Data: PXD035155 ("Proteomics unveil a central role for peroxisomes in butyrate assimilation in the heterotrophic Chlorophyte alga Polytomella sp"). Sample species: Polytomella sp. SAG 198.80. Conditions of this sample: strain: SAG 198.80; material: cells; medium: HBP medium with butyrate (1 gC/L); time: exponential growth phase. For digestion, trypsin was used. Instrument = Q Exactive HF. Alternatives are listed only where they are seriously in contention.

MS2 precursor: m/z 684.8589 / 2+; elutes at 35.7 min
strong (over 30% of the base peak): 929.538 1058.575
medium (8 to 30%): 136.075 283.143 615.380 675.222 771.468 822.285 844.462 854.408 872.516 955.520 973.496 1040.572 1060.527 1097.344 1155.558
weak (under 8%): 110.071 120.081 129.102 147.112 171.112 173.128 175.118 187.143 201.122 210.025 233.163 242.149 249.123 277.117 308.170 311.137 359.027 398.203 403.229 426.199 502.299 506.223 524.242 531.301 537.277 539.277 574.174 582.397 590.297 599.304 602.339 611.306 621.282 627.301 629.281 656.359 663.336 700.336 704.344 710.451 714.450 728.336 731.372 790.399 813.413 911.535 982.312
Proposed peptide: YFEGTGVLVIDR (99%)
Modifications: none
Elemental formula: C63H97N15O19
Share of listed intensity explained: 56%
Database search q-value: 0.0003
Neutral mass: 1367.703 Da
Peak annotations: y1 175.118; y3 403.229; y4 502.299; y5 615.380; y6 714.450; y7 771.468; y8 872.516; y9 929.538; y10 1058.575; b2 311.137; y9-H2O 911.535; y10-H2O 1040.572; a2 283.143; FE-CO internal 249.123; FE internal 277.117; F immonium 120.081; Y immonium 136.075